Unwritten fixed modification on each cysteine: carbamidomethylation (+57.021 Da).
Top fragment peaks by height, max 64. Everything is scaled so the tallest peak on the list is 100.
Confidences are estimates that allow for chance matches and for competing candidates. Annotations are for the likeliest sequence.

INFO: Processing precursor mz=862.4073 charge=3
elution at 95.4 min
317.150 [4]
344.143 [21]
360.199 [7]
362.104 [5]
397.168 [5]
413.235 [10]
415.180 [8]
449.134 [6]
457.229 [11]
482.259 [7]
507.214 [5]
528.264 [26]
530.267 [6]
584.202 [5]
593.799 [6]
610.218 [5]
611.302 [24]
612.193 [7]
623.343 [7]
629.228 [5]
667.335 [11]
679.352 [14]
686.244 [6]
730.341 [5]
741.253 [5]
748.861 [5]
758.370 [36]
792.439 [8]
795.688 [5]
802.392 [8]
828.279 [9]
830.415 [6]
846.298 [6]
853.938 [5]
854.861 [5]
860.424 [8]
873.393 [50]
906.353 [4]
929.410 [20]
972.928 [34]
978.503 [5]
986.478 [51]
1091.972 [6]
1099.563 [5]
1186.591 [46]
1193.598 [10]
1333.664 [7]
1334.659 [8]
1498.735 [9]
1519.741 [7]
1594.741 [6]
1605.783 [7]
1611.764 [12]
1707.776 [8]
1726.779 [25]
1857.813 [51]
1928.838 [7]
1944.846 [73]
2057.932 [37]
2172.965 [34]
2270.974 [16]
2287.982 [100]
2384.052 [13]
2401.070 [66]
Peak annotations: y3 360.199; y5 611.302; y6 758.370; y7 873.393; y8 986.478; y9 1099.563; y10 1186.591; y10²⁺ 593.799; y11 1333.664; y11²⁺ 667.335; y12²⁺ 748.861; y13 1611.764; y14 1726.779; y15 1857.813; y15²⁺ 929.410; y16 1944.846; y16²⁺ 972.928; y17 2057.932; y18 2172.965; y19 2287.982; y20 2401.070; b4 413.235; b5 528.264; y13-NH3 1594.741; y19-NH3 2270.974; y20-NH3 2384.052; b6-H2O 623.343; int LDD 344.143; int SMDD 449.134; int ILDD 457.229; y11 M+1 1334.659
Best candidate: AILDDLSMDDYFSIIDFNHNAR (0.99)
Mods: none | Chemical formula: C114H169N29O38S | Precursor error: +3.7 ppm | Share of listed intensity explained: 79% | Measured neutral mass: 2584.200 Da | Residues the ladder does not order: A1-I2, N18-H19, N20-R22

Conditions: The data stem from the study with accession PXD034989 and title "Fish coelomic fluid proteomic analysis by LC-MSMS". Proteins were digested with trypsin. The instrument was timsTOF Pro.